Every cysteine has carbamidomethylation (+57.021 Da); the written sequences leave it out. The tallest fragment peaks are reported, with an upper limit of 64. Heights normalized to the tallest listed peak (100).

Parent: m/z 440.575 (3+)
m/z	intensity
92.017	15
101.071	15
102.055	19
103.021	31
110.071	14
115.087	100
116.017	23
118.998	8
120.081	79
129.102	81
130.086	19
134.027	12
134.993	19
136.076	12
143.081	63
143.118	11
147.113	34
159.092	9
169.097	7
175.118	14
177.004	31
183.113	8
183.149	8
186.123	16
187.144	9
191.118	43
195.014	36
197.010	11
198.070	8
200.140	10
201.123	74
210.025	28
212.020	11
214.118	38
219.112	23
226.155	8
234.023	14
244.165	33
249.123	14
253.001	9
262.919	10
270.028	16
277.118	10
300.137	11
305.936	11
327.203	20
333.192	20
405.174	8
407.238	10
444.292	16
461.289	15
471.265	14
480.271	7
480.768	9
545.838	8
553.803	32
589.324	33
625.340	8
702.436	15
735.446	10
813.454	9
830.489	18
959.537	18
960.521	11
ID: AAAFEQLQKWK (prob. 99%)
PTMs: none | Calculated mass: 1318.7034 Da | Explained intensity: 56% | Backbone bonds with an ion: 8 of 10 | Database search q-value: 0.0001 | Precursor neutral mass: 1318.703 Da
Fragment annotation: 101.071 -> imm Q | 102.055 -> imm E | 115.087 -> a2 | 120.081 -> imm F | 129.102 -> y1-H2O | 130.086 -> y1-NH3 | 143.081 -> b2 | 147.113 -> y1 | 159.092 -> imm W | 186.123 -> a3 | 191.118 -> int AF-CO | 214.118 -> b3 | 219.112 -> int AF | 249.123 -> int FE-CO | 277.118 -> int FE | 333.192 -> y2 | 405.174 -> int FEQ | 407.238 -> y6-NH3++ | 461.289 -> y3 | 471.265 -> y7-H2O++ | 480.271 -> y7++ | 553.803 -> y8++ | 589.324 -> y9++ | 702.436 -> y5 | 813.454 -> y6-NH3 | 830.489 -> y6 | 959.537 -> y7

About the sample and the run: The study's record names Homo sapiens and Mus musculus. Protein digestion was performed with trypsin. Instrument for these spectra: Q Exactive.